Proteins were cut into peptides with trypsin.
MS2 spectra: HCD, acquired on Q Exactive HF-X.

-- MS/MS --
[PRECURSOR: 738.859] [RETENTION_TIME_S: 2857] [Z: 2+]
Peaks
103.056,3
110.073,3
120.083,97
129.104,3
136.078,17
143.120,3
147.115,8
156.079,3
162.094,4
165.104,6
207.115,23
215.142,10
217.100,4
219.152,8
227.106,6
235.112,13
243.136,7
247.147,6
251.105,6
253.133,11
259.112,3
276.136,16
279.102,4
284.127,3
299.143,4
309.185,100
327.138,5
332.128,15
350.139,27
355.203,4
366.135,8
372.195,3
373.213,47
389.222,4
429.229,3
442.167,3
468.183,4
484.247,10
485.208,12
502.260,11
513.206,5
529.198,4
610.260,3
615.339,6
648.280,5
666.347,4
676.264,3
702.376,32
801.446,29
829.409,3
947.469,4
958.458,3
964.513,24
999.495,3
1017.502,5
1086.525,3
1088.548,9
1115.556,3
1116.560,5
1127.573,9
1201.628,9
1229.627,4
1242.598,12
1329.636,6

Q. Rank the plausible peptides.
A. FSDYYVSIEPEK - 0.99

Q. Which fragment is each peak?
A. 147.115 [y1], 373.213 [y3], 502.260 [y4], 615.339 [y5], 702.376 [y6], 801.446 [y7], 964.513 [y8], 1127.573 [y9], 1242.598 [y10], 1329.636 [y11], 235.112 [b2], 350.139 [b3], 513.206 [b4], 676.264 [b5], 129.104 [y1-H2O], 355.203 [y3-H2O], 484.247 [y4-H2O], 947.469 [y8-NH3], 217.100 [b2-H2O], 332.128 [b3-H2O], 207.115 [a2], 485.208 [a4], 215.142 [internal-IE-CO], 227.106 [internal-EP], 243.136 [internal-IE], 251.105 [internal-DY-CO], 279.102 [internal-DY], 299.143 [internal-YY-CO], 327.138 [internal-YY], 366.135 [internal-SDY], 442.167 [internal-DYY], 529.198 [internal-SDYY], 120.083 [imm F], 136.078 [imm Y]